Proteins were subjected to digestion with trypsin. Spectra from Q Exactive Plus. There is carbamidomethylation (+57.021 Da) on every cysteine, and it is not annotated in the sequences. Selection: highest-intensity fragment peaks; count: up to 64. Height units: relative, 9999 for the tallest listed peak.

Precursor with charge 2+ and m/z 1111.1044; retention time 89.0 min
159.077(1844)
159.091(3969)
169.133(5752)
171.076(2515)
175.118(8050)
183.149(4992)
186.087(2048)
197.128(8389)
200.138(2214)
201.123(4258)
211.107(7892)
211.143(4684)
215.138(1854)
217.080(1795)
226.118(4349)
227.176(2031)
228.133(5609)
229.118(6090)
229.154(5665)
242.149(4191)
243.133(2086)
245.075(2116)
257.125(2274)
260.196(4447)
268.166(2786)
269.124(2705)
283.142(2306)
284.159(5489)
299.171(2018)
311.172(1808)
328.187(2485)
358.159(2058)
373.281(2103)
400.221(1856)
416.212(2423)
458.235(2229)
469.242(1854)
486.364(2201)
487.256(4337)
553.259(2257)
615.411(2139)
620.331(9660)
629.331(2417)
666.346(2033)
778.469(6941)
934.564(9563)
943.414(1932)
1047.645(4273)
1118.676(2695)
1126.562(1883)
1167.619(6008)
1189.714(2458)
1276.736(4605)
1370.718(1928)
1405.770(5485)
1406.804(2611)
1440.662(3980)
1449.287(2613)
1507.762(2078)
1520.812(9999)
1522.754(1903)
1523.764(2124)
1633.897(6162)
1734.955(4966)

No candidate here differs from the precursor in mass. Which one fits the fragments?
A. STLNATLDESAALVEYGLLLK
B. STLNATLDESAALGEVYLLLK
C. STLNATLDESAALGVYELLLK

Option: C; peptide: STLNATLDESAALGVYELLLK.

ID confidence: very high, 99%
Fragment annotation:
171.076: b2-H2O
242.149: int. ALG
260.196: y2
284.159: b3-H2O
299.171: int. LNA
358.159: int. LDE
373.281: y3
400.221: int. TLNA
416.212: b4
469.242: b5-H2O
486.364: y4
487.256: b5
615.411: y5
778.469: y6
934.564: y8
1047.645: y9
1118.676: y10
1189.714: y11
1276.736: y12
1405.770: y13
1520.812: y14
1633.897: y15
1734.955: y16